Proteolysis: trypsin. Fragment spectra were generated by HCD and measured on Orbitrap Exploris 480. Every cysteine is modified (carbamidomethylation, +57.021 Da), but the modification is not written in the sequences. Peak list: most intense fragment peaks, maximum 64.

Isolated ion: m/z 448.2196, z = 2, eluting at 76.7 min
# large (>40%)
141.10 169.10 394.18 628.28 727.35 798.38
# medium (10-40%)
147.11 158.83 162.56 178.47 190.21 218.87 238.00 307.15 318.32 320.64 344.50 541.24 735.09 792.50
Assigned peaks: a2+ 141.10, y1+ 147.11, b2+ 169.10, y2+ 307.15, y3+ 394.18, y4+ 541.24, y5+ 628.28, y6+ 727.35, y7+ 798.38
Interpretation: PAVSFSCK
Match probability: 0.99
Also possible: none found
Formula: C39H62N10O12S; Calculated mass: 894.4269 Da; Error: -2.6 ppm; Matched intensity: 66%; Backbone bonds with an ion: 7 of 7; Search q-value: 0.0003; Measured neutral mass: 894.425 Da; Peptide ends: one end was not made by the enzyme